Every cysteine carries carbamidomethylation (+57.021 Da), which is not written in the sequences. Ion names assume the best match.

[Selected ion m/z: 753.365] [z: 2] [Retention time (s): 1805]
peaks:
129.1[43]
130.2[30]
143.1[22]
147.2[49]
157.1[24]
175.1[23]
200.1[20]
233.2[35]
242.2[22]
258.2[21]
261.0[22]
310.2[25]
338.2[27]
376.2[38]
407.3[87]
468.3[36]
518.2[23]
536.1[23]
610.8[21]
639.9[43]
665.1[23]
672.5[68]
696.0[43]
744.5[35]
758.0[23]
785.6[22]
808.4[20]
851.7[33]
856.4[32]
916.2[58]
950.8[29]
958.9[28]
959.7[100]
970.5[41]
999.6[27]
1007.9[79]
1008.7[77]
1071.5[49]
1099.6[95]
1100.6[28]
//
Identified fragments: 147.2 [y(1)], 310.2 [y(2)], 407.3 [y(3)], 696.0 [y(12)^2], 258.2 [b(3)], 856.4 [b(8)], 970.5 [b(9)], 1099.6 [b(10)], 129.1 [y(1)-H2O], 518.2 [y(4)-H2O], 744.5 [p-H2O^2], 1100.6 [b(10)+i]
Assignment: DAAREELANEPYK
Chance of being right: 0.99
Mods: none; Calculated monoisotopic mass: 1504.7158 Da; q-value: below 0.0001; From protein: Threonine--tRNA ligase (thrS, A0QWG2); Measured neutral mass: 1504.715 Da

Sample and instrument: Sample species: Mycolicibacterium smegmatis. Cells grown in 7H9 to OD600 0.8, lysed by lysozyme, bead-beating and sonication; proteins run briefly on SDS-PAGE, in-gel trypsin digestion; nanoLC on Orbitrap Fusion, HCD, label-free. Recorded for this sample: material: whole cells; medium: Middlebrook 7H9; time: mid-exponential phase (OD600 0.8); genotype: wild type. The digesting enzyme was trypsin. Instrument = Orbitrap Fusion. MS2 resolution: low (0.5 m/z tolerance).